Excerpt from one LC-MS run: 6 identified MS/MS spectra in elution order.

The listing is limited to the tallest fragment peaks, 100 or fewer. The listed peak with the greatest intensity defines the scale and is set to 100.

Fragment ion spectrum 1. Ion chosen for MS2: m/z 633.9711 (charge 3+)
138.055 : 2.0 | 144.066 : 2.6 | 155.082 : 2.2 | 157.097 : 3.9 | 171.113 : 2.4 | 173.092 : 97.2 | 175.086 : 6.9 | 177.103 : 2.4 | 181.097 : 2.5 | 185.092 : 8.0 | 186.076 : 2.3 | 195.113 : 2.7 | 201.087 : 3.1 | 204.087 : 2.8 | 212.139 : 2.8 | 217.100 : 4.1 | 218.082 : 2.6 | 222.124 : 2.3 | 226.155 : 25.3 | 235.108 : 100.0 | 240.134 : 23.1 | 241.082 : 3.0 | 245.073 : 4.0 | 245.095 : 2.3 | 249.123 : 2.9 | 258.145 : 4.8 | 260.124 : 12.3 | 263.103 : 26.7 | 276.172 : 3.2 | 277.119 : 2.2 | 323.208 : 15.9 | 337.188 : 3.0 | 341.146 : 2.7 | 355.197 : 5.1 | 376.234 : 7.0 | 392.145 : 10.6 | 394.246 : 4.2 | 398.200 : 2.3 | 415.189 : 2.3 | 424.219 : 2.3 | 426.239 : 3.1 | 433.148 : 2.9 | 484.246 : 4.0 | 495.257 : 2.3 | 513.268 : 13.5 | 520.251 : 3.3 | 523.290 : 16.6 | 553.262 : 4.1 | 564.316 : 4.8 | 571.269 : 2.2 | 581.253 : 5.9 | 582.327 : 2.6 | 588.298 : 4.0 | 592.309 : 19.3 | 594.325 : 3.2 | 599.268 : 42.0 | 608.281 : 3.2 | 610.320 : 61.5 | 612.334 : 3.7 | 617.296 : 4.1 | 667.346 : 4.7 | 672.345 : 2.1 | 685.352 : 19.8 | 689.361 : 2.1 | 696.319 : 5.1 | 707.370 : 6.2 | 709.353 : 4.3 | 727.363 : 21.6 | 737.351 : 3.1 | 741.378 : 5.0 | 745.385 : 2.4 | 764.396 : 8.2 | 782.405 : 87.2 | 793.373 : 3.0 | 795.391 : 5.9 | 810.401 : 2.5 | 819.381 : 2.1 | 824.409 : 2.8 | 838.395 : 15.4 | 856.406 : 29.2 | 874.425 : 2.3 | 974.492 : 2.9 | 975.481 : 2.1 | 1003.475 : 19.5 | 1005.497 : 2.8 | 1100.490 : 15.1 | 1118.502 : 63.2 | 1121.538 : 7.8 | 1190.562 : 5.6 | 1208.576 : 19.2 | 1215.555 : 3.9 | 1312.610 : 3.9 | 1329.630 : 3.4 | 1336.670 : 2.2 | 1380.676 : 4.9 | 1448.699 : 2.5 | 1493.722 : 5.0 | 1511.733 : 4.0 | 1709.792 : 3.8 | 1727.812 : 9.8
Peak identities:
173.092	y2
260.124	y3
588.298	y6
685.352	y7
782.405	y8
1380.676	y13
263.103	b2
392.145	b3
617.296	b5
745.385	b6
874.425	b7
1003.475	b8
1118.502	b9
1215.555	b10
608.281	b10^2
1312.610	b11
1511.733	b13
1727.812	b15
155.082	y2-18
571.269	y6-17
667.346	y7-18
764.396	y8-18
810.401	y15-18^2
245.095	b2-18
1100.490	b9-18
1493.722	b13-18
1709.792	b15-18
235.108	a2
975.481	a8
157.097	internal SP-28
185.092	internal SP
195.113	internal PP
201.087	internal AE
226.155	internal KP
240.134	internal EK-18
249.123	internal FE-28
258.145	internal EK
277.119	internal FE
323.208	internal PPK
337.188	internal EKP-18
355.197	internal EKP
394.246	internal PPKA
513.268	internal PKAES
523.290	internal PPKAE
599.268	internal PKEED
610.320	internal PPKAES
696.319	internal PKEEDP
Rank 1: DFEKPKEEDPPKAESPG, high, 99%
Formula: C83H126N20O31
Calculated mass: 1898.8898 Da
Explained intensity: 74%
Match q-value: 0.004
Protein: Enamelin (ENAM, Q9NRM1)
Location: 223-239

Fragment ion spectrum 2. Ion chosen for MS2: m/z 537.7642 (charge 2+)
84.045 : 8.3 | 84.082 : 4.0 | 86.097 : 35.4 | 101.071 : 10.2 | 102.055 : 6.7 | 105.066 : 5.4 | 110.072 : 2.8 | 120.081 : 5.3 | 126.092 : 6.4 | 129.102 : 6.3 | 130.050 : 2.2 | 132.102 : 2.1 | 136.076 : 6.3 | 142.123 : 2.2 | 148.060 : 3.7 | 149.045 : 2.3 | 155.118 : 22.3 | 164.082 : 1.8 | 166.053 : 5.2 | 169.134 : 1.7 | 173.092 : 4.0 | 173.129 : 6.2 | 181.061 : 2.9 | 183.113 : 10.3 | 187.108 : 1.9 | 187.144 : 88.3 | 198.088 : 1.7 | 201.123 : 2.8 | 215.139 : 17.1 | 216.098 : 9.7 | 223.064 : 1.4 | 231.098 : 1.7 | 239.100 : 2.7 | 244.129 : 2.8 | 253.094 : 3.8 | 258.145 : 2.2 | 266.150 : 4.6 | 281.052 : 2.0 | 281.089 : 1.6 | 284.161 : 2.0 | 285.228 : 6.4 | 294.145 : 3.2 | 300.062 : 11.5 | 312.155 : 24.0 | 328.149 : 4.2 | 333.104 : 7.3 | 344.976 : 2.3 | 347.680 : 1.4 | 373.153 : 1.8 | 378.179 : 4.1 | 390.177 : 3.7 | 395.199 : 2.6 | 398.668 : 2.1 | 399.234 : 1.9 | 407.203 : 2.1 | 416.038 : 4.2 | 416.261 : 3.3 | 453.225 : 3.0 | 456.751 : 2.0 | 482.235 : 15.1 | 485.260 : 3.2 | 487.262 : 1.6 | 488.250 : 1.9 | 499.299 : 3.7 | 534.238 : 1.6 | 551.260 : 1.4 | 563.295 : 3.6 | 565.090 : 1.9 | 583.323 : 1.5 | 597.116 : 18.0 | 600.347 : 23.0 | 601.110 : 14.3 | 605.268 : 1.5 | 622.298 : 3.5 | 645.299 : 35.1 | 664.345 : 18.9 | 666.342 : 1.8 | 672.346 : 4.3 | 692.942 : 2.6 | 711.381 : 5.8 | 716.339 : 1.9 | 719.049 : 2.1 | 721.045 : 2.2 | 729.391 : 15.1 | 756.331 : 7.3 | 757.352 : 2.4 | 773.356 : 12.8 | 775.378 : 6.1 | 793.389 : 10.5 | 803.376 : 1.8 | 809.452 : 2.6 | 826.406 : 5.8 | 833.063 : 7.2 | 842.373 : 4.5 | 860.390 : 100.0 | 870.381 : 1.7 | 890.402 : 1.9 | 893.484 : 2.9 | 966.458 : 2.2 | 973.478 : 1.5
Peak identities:
239.100	y2
395.199	y3
482.235	y4
645.299	y5
773.356	y6
860.390	y7
973.478	y8
215.139	b2
378.179	y3-17
756.331	y6-17
842.373	y7-18
284.161	b3-18
187.144	a2
173.129	internal LS-28
183.113	internal LS-18
198.088	internal SQ-18
201.123	internal LS
216.098	internal SQ
407.203	internal YSR
84.045	imm(Q-17)
86.097	imm(L/I)
101.071	imm(Q)
136.076	imm(Y)
Rank 1: TLSQYSRYG, high, 99%
Formula: C47H71N13O16
Calculated mass: 1073.5142 Da
Explained intensity: 51%
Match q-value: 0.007
Protein: Ameloblastin (AMBN, Q9NP70)
Location: 58-66

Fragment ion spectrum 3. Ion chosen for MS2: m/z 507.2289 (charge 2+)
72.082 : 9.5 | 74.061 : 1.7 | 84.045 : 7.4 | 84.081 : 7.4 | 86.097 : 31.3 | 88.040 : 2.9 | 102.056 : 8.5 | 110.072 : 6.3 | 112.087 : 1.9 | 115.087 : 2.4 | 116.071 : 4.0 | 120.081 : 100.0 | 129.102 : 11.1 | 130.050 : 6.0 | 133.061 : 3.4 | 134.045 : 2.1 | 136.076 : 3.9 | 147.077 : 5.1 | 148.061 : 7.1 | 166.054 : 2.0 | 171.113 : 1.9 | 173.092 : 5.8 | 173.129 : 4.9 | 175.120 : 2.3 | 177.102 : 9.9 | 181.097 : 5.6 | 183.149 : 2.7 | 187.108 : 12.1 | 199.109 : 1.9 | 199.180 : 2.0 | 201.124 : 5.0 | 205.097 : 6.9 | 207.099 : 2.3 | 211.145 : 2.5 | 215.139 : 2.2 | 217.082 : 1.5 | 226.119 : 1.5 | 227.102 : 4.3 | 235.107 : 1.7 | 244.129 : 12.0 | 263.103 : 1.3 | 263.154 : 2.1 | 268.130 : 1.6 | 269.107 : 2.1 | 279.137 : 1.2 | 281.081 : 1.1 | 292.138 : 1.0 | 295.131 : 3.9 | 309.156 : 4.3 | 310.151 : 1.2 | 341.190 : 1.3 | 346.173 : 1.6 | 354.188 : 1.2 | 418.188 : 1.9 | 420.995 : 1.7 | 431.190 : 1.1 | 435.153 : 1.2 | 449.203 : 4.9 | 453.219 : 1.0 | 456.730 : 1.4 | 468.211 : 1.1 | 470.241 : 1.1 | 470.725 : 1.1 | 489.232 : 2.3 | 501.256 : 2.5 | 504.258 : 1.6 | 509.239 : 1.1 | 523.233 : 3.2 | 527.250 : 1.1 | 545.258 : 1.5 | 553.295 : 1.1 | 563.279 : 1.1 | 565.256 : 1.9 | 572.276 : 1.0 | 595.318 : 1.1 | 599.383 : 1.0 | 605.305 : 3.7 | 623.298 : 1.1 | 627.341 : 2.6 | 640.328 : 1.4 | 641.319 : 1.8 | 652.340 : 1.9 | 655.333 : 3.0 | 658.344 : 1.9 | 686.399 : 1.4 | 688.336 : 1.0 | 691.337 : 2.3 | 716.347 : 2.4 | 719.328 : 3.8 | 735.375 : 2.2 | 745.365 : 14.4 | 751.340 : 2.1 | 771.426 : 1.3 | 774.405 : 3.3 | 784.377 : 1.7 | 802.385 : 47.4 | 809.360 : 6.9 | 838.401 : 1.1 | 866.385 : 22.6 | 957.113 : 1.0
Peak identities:
148.061	y1
295.131	y2
449.203	y4
605.305	y5
809.360	y7
205.097	b2
565.256	b5
719.328	b7
130.050	y1-18
431.190	y4-18
745.365	y7-64
802.385	y8-64
501.256	b5-64
655.333	b7-64
177.102	a2
691.337	a7
418.188	internal GGM(ox)R
84.045	imm(E-18)
102.056	imm(E)
112.087	imm(R-17)
120.081	imm(F)
Rank 1: FGGM(ox)RPGFE, high, 98%
Formula: C45H64N12O13S
Calculated mass: 1012.4437 Da
Explained intensity: 49%
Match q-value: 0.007
Protein: Ameloblastin (AMBN, Q9NP70)
Location: 282-290

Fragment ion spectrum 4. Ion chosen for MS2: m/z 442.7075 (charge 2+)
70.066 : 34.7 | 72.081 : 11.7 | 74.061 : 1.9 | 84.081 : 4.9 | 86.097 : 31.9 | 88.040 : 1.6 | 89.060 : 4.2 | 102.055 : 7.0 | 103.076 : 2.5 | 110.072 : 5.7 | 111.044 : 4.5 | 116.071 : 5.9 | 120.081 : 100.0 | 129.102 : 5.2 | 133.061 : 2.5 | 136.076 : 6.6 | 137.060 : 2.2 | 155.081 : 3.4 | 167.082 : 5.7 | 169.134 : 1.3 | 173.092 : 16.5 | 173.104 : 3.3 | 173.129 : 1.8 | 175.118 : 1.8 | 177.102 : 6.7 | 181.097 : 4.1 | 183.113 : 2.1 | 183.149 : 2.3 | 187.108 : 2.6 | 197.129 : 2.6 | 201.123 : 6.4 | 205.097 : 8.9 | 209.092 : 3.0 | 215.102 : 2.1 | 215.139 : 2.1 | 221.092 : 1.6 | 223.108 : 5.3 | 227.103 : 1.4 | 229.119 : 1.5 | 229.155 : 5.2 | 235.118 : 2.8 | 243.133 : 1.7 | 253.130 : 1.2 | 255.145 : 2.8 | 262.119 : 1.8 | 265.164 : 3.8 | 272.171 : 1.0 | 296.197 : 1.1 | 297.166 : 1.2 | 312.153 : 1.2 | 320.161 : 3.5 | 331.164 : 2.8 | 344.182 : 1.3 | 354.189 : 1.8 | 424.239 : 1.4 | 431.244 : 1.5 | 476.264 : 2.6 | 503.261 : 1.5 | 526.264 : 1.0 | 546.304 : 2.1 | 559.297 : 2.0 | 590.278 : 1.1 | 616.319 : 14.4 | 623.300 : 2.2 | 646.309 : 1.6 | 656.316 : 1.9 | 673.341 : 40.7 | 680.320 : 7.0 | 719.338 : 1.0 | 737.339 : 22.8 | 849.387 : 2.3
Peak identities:
223.108	y2
320.161	y3
476.264	y4
623.300	y5
312.153	y5^2
680.320	y6
737.339	y7
205.097	b2
262.119	b3
719.338	b7
559.297	y5-64
616.319	y6-64
673.341	y7-64
177.102	a2
155.081	internal PG
70.066	imm(P)
120.081	imm(F)
Rank 1: FGGM(ox)RPGF, high, 99%
Formula: C40H57N11O10S
Calculated mass: 883.4011 Da
Explained intensity: 56%
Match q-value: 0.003
Protein: Ameloblastin (AMBN, Q9NP70)
Location: 282-289

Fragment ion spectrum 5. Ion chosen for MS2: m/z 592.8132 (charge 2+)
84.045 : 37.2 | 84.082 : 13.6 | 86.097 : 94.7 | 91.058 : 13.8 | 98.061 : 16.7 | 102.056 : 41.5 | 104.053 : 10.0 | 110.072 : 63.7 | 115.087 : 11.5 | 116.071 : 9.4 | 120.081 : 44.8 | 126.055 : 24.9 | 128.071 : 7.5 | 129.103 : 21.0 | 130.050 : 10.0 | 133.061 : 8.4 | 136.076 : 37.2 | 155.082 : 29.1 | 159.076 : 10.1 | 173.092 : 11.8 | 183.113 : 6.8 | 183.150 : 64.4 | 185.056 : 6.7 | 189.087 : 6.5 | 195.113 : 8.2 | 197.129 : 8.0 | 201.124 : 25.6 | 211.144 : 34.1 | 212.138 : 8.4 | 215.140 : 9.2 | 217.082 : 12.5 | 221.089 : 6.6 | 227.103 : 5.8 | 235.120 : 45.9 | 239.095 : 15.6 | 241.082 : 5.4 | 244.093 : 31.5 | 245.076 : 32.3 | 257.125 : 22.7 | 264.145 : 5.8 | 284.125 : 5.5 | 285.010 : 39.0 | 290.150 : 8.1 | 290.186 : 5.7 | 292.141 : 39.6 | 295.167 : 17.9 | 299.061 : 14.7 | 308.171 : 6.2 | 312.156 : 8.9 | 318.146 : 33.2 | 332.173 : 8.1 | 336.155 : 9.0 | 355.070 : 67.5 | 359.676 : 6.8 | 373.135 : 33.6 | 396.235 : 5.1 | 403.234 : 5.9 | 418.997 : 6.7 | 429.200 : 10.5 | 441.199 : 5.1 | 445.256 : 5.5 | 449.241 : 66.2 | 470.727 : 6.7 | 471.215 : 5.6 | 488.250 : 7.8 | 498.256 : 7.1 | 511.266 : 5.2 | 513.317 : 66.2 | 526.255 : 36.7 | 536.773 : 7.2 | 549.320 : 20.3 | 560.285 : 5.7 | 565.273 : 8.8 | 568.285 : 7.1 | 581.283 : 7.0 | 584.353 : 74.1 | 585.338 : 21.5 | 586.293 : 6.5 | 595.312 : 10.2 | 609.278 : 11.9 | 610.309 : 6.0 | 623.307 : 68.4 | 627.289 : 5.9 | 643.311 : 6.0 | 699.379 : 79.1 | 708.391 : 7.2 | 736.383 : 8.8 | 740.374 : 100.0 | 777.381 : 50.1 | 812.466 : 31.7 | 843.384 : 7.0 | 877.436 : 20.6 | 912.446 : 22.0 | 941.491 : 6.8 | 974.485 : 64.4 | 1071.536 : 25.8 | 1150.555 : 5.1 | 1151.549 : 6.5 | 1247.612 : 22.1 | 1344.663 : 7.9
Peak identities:
295.167	y2
449.241	y4
586.293	y5
643.311	y6
740.374	y7
877.436	y8
974.485	y9
1071.536	y10
211.144	b2
445.256	b4
736.383	b7
290.186	b3-18
183.150	a2
708.391	a7
292.141	internal HPG
318.146	internal PGY
332.173	internal PPH
429.200	internal HPGH
526.255	internal PHPGH
609.278	internal PGHPGY
623.307	internal PPHPGH
86.097	imm(L/I)
110.072	imm(H)
136.076	imm(Y)
Rank 1: LPPHPGHPGYI, high, 99%
Formula: C57H81N15O13
Calculated mass: 1183.6138 Da
Explained intensity: 39%
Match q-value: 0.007

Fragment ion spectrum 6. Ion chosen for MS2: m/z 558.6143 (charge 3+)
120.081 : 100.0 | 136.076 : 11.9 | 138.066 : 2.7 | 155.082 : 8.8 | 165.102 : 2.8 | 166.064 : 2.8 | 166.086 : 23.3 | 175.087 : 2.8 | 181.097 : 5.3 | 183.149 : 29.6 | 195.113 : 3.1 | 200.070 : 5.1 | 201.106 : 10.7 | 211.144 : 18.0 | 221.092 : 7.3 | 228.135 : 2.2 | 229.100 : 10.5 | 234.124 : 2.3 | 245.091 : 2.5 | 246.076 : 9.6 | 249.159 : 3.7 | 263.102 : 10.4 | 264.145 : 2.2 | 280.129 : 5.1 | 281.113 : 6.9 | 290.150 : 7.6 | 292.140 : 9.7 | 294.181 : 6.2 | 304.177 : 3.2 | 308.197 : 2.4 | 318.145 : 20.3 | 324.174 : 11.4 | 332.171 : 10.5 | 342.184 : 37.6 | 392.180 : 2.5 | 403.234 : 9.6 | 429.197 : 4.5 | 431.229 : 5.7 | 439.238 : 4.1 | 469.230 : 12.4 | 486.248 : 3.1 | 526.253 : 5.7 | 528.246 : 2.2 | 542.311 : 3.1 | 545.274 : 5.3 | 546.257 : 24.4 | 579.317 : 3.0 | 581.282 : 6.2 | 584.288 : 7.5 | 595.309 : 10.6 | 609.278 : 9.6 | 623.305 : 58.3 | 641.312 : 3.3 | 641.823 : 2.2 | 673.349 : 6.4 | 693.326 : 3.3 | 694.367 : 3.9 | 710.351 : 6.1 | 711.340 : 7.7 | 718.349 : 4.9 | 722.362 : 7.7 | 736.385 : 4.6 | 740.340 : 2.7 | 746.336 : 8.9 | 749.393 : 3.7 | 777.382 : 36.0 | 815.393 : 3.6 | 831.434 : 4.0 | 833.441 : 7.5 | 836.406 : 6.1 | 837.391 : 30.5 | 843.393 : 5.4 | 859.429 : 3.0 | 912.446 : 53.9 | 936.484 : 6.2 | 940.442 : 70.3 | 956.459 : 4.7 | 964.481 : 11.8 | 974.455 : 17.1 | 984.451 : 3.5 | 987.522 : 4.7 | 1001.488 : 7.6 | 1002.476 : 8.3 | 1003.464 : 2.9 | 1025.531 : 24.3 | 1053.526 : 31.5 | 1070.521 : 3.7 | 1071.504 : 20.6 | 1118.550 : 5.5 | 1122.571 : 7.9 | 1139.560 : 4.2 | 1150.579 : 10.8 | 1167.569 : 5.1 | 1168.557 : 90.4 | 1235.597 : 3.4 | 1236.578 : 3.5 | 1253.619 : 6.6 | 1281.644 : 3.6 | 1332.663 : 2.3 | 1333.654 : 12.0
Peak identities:
166.086	y1
280.129	y2
710.351	y6
1001.488	y9
1235.597	y11
1332.663	y12
229.100	b2
342.184	b3
439.238	b4
673.349	b6
964.481	b9
1118.550	b11
641.312	b12^2
263.102	y2-17
693.326	y6-17
984.451	y9-17
324.174	b3-18
201.106	a2
936.484	a9
292.140	internal HPG
308.197	internal PLP
318.145	internal PGY
332.171	internal PPH
429.197	internal HPGH
431.229	internal PGYI
486.248	internal PPHPG
526.253	internal PHPGH
542.311	internal PLPPH
545.274	internal PGYIN
609.278	internal PGHPGY
623.305	internal PPHPGH
120.081	imm(F)
136.076	imm(Y)
Rank 1: MPLPPHPGHPGYINF, high, 99%
Formula: C80H112N20O18S
Calculated mass: 1672.8184 Da
Explained intensity: 36%
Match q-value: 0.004

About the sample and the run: Species sampled: Homo sapiens. Sample conditions: material: tooth enamel (archaeological remains). No protease was added before measurement. Acquisition was done on Q Exactive.